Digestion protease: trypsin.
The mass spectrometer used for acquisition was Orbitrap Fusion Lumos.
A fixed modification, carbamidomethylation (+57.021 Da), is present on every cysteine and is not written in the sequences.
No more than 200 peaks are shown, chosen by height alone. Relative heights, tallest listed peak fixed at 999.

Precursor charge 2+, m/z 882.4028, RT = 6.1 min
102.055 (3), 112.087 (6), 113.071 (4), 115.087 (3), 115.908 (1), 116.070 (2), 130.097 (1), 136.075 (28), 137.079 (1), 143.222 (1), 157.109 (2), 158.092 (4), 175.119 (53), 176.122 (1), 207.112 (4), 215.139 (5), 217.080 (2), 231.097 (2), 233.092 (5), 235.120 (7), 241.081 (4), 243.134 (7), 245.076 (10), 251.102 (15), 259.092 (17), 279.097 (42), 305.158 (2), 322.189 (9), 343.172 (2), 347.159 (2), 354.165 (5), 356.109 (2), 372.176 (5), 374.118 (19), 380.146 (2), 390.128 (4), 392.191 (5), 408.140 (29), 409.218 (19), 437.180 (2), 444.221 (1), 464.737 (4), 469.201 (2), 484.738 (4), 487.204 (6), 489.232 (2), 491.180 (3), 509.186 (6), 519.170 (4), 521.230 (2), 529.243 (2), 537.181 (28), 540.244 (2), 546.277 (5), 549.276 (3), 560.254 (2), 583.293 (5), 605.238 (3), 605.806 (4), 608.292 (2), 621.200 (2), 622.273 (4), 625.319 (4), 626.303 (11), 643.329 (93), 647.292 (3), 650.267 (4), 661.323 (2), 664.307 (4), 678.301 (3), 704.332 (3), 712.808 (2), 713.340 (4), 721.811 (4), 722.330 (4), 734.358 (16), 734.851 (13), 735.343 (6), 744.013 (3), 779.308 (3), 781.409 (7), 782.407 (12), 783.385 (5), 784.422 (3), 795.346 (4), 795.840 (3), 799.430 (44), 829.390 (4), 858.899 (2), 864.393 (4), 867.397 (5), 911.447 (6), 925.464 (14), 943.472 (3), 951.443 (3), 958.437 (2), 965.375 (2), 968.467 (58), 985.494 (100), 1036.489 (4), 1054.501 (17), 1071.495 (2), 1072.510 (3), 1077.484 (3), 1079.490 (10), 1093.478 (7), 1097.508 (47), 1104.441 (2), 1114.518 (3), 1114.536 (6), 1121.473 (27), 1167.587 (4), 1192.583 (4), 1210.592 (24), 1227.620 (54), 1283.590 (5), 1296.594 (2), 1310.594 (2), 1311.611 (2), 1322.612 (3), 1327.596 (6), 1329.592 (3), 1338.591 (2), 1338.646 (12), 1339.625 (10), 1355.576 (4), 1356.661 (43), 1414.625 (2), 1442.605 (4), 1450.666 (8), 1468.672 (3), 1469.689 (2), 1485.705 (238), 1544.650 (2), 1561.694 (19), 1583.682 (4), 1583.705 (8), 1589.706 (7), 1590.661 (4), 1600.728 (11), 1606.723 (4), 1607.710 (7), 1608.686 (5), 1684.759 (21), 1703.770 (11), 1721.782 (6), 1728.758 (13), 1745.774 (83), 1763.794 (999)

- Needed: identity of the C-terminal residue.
  Arginine, written R.

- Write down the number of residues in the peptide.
  It has 14 residues.

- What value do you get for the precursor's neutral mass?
  1762.791 Da, which is the difference m/z − 1.00728 multiplied by 2.

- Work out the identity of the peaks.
  102.06: immonium E | 112.09: immonium R-NH3 | 136.08: immonium Y | 137.08: immonium Y isotope | 157.11: y1-H2O | 158.09: y1-NH3 | 175.12: y1 | 176.12: y1 isotope | 215.14: internal EL-CO | 217.08: internal DE-CO | 231.10: internal EE-CO | 235.12: internal PH | 241.08: internal EE-H2O | 243.13: internal EL | 245.08: internal DE | 251.10: a2 | 259.09: internal EE | 279.10: b2 | 305.16: y2-NH3 | 322.19: y2 | 343.17: internal GER | 354.17: internal EEL-H2O | 356.11: internal DEE-H2O | 372.18: internal EEL | 374.12: internal DEE | 380.15: a3 | 390.13: b3-H2O | 392.19: y3-NH3 | 408.14: b3 | 409.22: y3 | 464.74: y7++ | 484.74: y8-NH3++ | 487.20: internal DEEL | 509.19: a4 | 519.17: b4-H2O | 537.18: b4 | 546.28: y4 | 605.81: y10-NH3++ | 622.27: a5 | 625.32: y5-H2O | 626.30: y5-NH3 | 643.33: y5 | 650.27: b5 | 678.30: b11++ | 712.81: b12-H2O++ | 721.81: b12++ | 779.31: b6 | 782.41: y6-NH3 | 795.35: b13++ | 799.43: y6 | 911.45: y7-NH3 | 965.38: b8 | 968.47: y8-NH3 | 985.49: y8 | 1093.48: a9 | 1097.51: y9-NH3 | 1104.44: b9-NH3 | 1114.54: y9 | 1121.47: b9 | 1210.59: y10-NH3 | 1227.62: y10 | 1327.60: a11 | 1338.65: y11-H2O | 1339.63: y11-NH3 | 1355.58: b11 | 1356.66: y11 | 1414.63: a12 | 1442.61: b12 | 1468.67: y12-NH3 | 1485.71: y12 | 1583.71: y13-NH3 | 1600.73: y13 | 1763.79: precursor

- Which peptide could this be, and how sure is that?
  {"YDEELEGERPHSFR": "high"}

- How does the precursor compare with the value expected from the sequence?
  The expected m/z is 882.4028, making the error 0.0 ppm.

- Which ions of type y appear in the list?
  y1, y2, y3, y4, y5, y6, y7, y8, y9, y10, y11, y12 and y13.

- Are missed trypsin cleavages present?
  No missed cleavages.

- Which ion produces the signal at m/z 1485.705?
  m/z 1485.705 corresponds to y12, i.e. the last 12 residues (EELEGERPHSFR), charge 1+.